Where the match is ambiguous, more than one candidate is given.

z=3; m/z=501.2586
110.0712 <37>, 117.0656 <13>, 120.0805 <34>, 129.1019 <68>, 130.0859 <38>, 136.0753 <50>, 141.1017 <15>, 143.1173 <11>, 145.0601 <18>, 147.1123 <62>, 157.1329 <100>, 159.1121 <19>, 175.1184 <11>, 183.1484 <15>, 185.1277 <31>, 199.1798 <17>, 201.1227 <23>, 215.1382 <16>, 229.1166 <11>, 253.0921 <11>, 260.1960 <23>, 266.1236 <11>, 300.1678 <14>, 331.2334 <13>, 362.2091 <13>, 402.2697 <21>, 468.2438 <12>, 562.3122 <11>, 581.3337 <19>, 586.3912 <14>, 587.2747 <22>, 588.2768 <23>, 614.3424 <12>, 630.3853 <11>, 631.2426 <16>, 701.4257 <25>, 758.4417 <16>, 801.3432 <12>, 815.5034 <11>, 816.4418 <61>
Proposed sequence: SGYAHDIGAEVAALK (confidence 99%)
Mods: none
Elemental formula: C66H104N18O22
Mass error: -2.2 ppm
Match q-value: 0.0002
Observed mass: 1500.754 Da
Residues whose order the peaks leave open: S1-G2, Y3-A4, H5-D6, E10-V11
Explained peaks: 110.0712 is immonium H, 117.0656 is a2, 129.1019 is y1-H2O, 130.0859 is y1-NH3, 136.0753 is immonium Y, 145.0601 is b2, 147.1123 is y1, 260.1960 is y2, 331.2334 is y3, 402.2697 is y4, 562.3122 is y11^2, 630.3853 is y6, 631.2426 is b6, 701.4257 is y7, 758.4417 is y8, 801.3432 is b8

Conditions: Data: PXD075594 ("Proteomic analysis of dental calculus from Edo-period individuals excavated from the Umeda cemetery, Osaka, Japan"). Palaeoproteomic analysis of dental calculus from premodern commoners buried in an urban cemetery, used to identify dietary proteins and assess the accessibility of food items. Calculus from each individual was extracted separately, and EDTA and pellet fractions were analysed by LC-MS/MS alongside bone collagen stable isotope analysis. The sample: organism: Homo sapiens; material: dental calculus (archaeological). The enzyme used for digestion was trypsin. The peptide ions were fragmented by HCD; the mass spectrometer was Q Exactive Plus.